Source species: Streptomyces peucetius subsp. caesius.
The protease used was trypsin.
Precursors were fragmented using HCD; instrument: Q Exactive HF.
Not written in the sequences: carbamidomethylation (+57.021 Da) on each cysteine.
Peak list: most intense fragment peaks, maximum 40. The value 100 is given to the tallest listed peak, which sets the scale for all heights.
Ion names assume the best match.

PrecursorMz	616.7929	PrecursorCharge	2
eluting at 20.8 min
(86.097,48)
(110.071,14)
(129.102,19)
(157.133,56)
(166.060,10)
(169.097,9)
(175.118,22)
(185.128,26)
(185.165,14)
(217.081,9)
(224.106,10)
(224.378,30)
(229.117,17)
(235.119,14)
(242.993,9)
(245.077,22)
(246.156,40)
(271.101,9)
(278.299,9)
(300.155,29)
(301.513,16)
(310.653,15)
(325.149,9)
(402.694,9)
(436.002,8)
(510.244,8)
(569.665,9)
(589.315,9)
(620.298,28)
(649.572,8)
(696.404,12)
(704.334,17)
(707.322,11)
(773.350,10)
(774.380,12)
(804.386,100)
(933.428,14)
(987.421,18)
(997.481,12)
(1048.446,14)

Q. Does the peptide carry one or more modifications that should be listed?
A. No modification to report.

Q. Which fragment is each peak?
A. 804.386 (y8) | 157.133 (a2) | 86.097 (imm(L/I)) | 300.155 (b3) | 620.298 (y6) | 185.128 (b2) | 175.118 (y1) | 245.077 (int. DE) | 229.117 (int. LD) | 310.653 (y6²⁺) | 1048.446 (y10) | 933.428 (y9) | 707.322 (y7) | 402.694 (y8²⁺) | 217.081 (int. DE-CO)

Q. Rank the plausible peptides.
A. ALDEPSPSSSSR (prob. 99%)

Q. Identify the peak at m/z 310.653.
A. The ion y6²⁺ gives the peak at m/z 310.653; it corresponds to the last 6 residues (PSSSSR), charge 2+.

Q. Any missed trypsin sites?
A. Missed sites: 0.